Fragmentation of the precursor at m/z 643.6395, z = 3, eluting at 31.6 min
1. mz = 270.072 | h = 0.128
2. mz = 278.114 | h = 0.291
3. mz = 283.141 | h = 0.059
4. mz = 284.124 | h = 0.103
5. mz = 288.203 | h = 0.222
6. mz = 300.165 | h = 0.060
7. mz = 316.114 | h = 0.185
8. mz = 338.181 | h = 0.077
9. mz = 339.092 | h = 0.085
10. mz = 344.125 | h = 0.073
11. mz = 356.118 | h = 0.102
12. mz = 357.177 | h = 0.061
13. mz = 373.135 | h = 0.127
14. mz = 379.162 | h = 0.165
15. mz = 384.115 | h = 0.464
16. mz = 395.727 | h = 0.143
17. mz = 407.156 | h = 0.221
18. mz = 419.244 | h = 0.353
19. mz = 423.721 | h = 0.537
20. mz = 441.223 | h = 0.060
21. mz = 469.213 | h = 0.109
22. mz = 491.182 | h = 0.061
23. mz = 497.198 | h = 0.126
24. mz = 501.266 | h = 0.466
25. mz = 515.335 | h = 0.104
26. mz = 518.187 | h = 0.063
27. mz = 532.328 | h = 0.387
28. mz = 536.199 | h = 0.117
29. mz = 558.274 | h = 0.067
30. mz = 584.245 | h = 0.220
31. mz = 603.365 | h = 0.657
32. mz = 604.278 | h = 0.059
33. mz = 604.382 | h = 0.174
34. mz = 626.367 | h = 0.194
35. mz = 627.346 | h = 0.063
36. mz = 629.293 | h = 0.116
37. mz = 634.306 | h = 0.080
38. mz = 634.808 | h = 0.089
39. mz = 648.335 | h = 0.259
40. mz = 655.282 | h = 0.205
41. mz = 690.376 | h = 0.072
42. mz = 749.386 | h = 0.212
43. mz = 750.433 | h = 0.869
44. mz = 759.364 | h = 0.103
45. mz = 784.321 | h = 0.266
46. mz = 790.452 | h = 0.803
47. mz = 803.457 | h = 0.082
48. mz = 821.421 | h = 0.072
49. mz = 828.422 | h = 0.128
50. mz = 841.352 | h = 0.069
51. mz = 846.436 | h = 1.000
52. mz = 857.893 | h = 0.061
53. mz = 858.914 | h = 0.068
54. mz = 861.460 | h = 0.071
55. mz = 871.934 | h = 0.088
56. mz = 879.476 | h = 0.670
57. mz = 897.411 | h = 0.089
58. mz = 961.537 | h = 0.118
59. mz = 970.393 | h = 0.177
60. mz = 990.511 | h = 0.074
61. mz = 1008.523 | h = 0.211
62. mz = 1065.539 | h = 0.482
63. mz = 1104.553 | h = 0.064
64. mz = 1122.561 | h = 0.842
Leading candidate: DAPQGWDAELPTFPADAK
Posterior probability: 99%
Mods: none | Error: +0.8 ppm | Explained intensity: 29% | Backbone bonds with an ion: 11 of 17 | Organism: Myxococcus xanthus | Order not fixed by the main ion series: D1-A2, D7-A8, P14-K18
Peak identities:
846.436 y_8
423.721 y_8++
501.266 y_5
648.335 y_6
584.245 internal PQGWD
749.386 y_7
655.282 b_6
316.114 internal DAE
970.393 b_9
828.422 y_8-H2O
629.293 y_12-NH3++
469.213 b_5
284.124 b_3
759.364 y_14++
871.934 y_16++
841.352 b_8
283.141 internal PQG
Likely co-fragmented peptide: YGGEEFALMLR, 2+, precursor 643.32. Ions: b_3 278.114, y_2 288.203, b_4 407.156, y_3 419.244, y_4 532.328, b_5 536.199, y_5 603.365, y_6 750.433, y_7 879.476, y_8 1008.523, y_9 1065.539, y_10 1122.561

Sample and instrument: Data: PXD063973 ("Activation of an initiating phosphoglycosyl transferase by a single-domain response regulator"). Origin (species): Myxococcus xanthus DK 1622. Sample details: strain: DK1622 background; material: cells. Digest: trypsin. Run on Orbitrap Exploris 480, fragmented with HCD.